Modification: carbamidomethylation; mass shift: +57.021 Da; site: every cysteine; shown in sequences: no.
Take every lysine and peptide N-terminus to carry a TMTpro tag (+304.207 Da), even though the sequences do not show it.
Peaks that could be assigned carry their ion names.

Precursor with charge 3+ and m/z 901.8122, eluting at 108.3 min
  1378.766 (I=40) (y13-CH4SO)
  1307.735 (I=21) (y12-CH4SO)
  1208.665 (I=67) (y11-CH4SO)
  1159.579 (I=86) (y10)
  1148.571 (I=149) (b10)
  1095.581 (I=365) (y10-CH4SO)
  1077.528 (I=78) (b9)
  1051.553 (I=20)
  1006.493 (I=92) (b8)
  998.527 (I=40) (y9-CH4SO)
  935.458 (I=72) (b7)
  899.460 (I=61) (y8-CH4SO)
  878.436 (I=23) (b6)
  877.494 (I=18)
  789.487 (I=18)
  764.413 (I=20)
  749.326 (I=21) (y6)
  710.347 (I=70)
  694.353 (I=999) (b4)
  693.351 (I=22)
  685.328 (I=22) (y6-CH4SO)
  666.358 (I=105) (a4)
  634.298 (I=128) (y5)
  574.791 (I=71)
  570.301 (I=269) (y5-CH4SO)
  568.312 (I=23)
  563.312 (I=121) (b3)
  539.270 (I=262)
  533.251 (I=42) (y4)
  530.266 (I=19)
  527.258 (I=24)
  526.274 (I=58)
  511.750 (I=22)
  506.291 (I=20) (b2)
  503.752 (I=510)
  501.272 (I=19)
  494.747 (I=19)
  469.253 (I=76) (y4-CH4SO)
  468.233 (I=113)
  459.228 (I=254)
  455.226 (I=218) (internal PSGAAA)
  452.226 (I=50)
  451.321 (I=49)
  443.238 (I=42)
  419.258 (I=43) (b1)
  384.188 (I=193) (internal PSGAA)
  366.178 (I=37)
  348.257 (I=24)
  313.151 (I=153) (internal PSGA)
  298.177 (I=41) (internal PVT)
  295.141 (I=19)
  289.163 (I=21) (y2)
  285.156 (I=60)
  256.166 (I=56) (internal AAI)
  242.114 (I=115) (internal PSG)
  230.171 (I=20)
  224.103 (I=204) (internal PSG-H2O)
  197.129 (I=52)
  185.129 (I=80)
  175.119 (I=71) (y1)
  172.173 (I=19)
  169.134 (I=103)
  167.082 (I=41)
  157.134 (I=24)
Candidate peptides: {"NSGMPSGAAAIAVLPVTLDTPM[Oxidation]NR": 0.99}
Modified residues: oxidation on M22; Monoisotopic mass: 2702.4056 Da; Precursor error: +3.4 ppm; Intensity explained: 65%; Backbone bonds with an ion: 15 of 23; Protein match: Dihydropteridine reductase (Qdpr, P11348); Location: 165-188; Measured neutral mass: 2702.415 Da; Residues the ladder does not order: P5-S6, I11-L14, P15-L18, P21-M22

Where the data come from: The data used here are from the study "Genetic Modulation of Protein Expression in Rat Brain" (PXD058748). This one is from Rattus norvegicus. Recorded for this sample: material: whole brain. Digested with trypsin. Spectra were acquired by HCD fragmentation; the instrument was Orbitrap Fusion.